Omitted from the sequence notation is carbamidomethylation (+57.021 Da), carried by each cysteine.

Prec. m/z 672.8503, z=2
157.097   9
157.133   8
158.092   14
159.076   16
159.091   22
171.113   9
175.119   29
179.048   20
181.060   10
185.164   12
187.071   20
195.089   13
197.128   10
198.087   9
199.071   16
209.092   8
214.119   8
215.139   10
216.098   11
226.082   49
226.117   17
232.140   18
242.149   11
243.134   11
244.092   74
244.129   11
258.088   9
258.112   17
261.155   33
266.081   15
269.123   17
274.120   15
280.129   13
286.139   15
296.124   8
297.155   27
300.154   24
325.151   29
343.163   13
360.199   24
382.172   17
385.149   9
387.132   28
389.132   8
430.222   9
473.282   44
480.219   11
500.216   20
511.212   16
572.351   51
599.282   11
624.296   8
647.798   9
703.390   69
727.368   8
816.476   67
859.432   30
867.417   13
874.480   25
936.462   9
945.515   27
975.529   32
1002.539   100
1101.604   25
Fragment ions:
- y9, 1002.539
- b2, 244.092
- y6, 703.390
- y7, 816.476
- y5, 572.351
- b2-18, 226.082
- y4, 473.282
- y1, 175.119
- b3-18, 325.151
- y8, 945.515
- y10, 1101.604
- int(GEL), 300.154
- y3, 360.199
- int(GE), 187.071
- y2, 232.140
- b4-18, 382.172
- int(GE-28), 159.076
- b5-18, 511.212
- int(VGE), 286.139
- y1-17, 158.092
- b3, 343.163
- a2, 216.098
- int(IQ), 242.149
- int(EL), 243.134
- int(EL-28), 215.139
- int(VG), 157.097
- b6-18, 624.296
- int(NV), 214.119
Best candidate: ENVGELMVIQGR
Probability correct: 99%
Modifications: none; Calculated mass: 1343.6867 Da; Mass error: -0.5 ppm; Cleavages seen: 10 of 11; From protein: Zinc metalloprotease (SPO1636, Q5LSX8); Residues: 345-356; Order not fixed by the main ion series: E1-N2

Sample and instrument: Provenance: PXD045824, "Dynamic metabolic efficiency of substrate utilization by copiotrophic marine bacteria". The study's record names Alteromonas macleodii and Ruegeria pomeroyi DSS-3. Recorded for this sample: strain: DSS-3; material: cells; medium: acetate. enzyme=trypsin. The instrument used was Orbitrap Fusion.